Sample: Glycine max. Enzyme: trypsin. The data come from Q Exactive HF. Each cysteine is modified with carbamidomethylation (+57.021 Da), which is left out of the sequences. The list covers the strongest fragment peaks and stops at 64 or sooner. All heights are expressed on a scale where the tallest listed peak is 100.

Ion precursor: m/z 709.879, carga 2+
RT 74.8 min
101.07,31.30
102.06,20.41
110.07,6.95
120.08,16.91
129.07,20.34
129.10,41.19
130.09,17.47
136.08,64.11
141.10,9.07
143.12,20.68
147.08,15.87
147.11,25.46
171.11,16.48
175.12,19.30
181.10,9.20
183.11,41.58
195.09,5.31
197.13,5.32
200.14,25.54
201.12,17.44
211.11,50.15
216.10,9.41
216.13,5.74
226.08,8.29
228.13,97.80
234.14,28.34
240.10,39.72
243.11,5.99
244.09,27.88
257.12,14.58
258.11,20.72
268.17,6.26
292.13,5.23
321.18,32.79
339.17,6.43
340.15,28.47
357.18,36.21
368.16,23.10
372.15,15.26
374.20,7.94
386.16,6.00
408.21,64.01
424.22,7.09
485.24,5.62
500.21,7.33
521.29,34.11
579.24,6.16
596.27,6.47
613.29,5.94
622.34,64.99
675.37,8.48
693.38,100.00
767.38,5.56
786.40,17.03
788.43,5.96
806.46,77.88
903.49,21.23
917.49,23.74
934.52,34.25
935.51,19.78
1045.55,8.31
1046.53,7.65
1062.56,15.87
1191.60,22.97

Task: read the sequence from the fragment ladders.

The precursor is at m/z 709.879, its charge is 2+, and its neutral mass is 1417.743 Da.

y fragments, read from the C-terminus, starting with one water and one proton (19.018):
y1 147.11: +128.09 = K
y2 234.14: +87.03 = S
y3 321.18: +87.04 = S
y4 408.21: +87.03 = S
y5 521.29: +113.08 = L/I
y6 622.34: +101.05 = T
y7 693.38: +71.04 = A
y8 806.46: +113.08 = L/I
y9 934.52: +128.06 = Q
y10 1062.56: +128.04 = Q
y11 1191.60: +129.04 = E
Going from the last y ion to the whole peptide (MH+): 227.15 = a mass that would fit A + R, or K + V

b series, N-terminal residue first, counted from a proton (1.007):
b2 228.13: +227.12 = a mass that would fit A + R, or L/I + N, or Q + V
b3 357.18: +129.05 = E
b4 485.24: +128.06 = Q
b5 613.29: +128.05 = Q

The steps fix [227.12 Da]EQQLATLSSSK, where a mass stands for residues that they leave open. Each L may be isoleucine.

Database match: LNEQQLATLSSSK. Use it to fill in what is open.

- LN: calculated 227.127, observed 227.12
Total: 1417.741 Da calculated, 1417.743 Da from the precursor.

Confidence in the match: very high
What each peak is:
147.11 y1
234.14 y2
321.18 y3
408.21 y4
521.29 y5
622.34 y6
693.38 y7
806.46 y8
934.52 y9
1062.56 y10
1191.60 y11
228.13 b2
357.18 b3
485.24 b4
613.29 b5
129.10 y1-H2O
130.09 y1-NH3
216.13 y2-H2O
675.37 y7-H2O
917.49 y9-NH3
1045.55 y10-NH3
211.11 b2-NH3
339.17 b3-H2O
340.15 b3-NH3
596.27 b5-NH3
200.14 a2
183.11 internal LS-H2O
201.12 internal LS
216.10 internal NE-CO
226.08 internal NE-H2O
240.10 internal EQ-H2O
244.09 internal NE
257.12 internal QQ
258.11 internal EQ
368.16 internal EQQ-H2O
372.15 internal NEQ
386.16 internal EQQ
500.21 internal NEQQ
101.07 imm(Q)
102.06 imm(E)